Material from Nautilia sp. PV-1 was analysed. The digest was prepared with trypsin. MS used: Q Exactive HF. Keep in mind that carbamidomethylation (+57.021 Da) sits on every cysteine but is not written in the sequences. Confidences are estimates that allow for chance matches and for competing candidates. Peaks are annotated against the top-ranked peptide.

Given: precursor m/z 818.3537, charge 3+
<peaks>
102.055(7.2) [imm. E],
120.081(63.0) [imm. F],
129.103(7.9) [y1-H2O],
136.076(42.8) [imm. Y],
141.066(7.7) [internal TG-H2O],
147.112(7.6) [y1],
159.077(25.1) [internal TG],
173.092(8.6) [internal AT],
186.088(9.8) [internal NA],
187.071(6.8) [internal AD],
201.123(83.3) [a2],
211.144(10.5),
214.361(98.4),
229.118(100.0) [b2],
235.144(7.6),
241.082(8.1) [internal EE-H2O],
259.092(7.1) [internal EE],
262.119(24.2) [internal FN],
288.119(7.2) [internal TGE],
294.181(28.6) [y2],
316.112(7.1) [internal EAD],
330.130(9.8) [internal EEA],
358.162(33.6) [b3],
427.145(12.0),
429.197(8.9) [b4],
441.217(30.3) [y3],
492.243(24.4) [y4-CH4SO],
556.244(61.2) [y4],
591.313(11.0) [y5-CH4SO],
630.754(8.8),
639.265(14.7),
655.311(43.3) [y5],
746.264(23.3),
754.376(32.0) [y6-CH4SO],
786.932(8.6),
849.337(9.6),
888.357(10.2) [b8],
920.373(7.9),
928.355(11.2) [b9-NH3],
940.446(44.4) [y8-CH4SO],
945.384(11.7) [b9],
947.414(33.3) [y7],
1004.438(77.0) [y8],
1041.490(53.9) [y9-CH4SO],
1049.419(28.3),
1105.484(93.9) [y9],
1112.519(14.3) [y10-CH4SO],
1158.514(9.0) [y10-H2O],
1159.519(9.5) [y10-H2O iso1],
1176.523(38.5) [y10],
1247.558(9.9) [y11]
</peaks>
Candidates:
- VEEADENTGFNAATGEYVDM[Oxidation]FK (high, 99%)
Elemental formula: C105H153N25O41S
Explained intensity: 83%
Backbone bonds with an ion: 15 of 21
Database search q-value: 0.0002
Protein match: Chaperonin GroEL (groEL, B9L698)
Residues: 469-490
Precursor neutral mass: 2452.039 Da
Residues whose order the peaks leave open: V1-E2, D5-T8, F10-N11, E16-Y17